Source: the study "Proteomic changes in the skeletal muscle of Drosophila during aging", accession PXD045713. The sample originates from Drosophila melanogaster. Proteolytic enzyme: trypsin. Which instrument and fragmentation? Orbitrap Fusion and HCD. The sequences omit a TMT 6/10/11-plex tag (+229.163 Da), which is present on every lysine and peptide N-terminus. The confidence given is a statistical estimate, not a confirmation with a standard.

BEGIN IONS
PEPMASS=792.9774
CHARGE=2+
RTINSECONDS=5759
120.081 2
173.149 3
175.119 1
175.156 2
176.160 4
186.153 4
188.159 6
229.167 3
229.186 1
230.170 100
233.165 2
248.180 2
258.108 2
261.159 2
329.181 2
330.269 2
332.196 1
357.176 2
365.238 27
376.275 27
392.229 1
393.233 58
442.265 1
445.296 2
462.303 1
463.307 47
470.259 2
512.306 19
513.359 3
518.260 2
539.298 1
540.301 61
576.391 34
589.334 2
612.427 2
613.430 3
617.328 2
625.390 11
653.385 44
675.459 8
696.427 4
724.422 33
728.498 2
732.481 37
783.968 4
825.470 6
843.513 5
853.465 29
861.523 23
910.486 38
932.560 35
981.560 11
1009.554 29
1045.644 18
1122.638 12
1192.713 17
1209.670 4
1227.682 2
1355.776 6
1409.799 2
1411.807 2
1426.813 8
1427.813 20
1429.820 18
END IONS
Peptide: YFLAEGVISK
Est. probability: 99%
Modifications: only the fixed ones
Molecular formula: C70[13C]8H123N13[15N]2O19
Explained intensity: 87%
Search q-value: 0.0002
Protein match: Elongator complex protein 4 (Elp4, Q9VMQ7)
Precursor neutral mass: 1583.940 Da
Residues whose order the peaks leave open: none
Peak labels: 120.081: imm(F); 230.170: cleaved tag; 233.165: int FL-CO; 258.108: int AEG; 261.159: int FL; 332.196: int FLA; 357.176: int AEGV; 365.238: a1; 376.275: y1; 393.233: b1; 445.296: y2-H2O; 463.307: y2; 512.306: a2; 540.301: b2; 576.391: y3; 625.390: a3; 653.385: b3; 675.459: y4; 696.427: a4; 724.422: b4; 732.481: y5; 783.968: p-H2O 2+; 825.470: a5; 843.513: y6-H2O; 853.465: b5; 861.523: y6; 910.486: b6; 932.560: y7; 981.560: a7; 1009.554: b7; 1045.644: y8; 1122.638: b8; 1192.713: y9; 1209.670: b9